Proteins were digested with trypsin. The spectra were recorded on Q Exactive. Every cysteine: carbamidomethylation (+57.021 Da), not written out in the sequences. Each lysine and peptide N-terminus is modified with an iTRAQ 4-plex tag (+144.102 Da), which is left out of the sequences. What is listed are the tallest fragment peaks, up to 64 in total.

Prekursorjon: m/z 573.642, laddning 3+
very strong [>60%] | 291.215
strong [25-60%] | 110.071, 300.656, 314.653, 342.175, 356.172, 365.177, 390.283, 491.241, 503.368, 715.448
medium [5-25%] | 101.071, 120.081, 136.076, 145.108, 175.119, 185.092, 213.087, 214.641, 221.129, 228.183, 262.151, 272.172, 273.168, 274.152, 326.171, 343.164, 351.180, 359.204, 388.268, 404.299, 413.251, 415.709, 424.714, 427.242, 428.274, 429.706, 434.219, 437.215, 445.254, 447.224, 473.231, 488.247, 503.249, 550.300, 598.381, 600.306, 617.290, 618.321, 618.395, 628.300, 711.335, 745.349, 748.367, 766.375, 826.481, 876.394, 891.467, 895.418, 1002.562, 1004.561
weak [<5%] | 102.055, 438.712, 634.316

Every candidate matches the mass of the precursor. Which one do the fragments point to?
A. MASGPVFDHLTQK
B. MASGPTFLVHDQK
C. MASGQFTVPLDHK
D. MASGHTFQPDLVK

MASGHTFQPDLVK, choice D.

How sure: secure, 99%
Fragment matches:
* 291.215 = y1
* 356.172 = b6-H2O++
* 715.448 = y5
* 314.653 = b5++
* 365.177 = b6++
* 110.071 = imm H
* 503.368 = y3
* 491.241 = b4
* 390.283 = y2
* 145.108 = intact tag
* 600.306 = a5
* 213.087 = internal-PD
* 618.395 = y4
* 628.300 = b5
* 826.481 = y6-NH3
* 120.081 = imm F
* 326.171 = internal-PDL
* 473.231 = b4-H2O
* 711.335 = b6-H2O
* 413.251 = y6-H2O++
* 185.092 = internal-PD-CO
* 101.071 = imm Q
* 429.706 = b7-H2O++
* 434.219 = b3
* 438.712 = b7++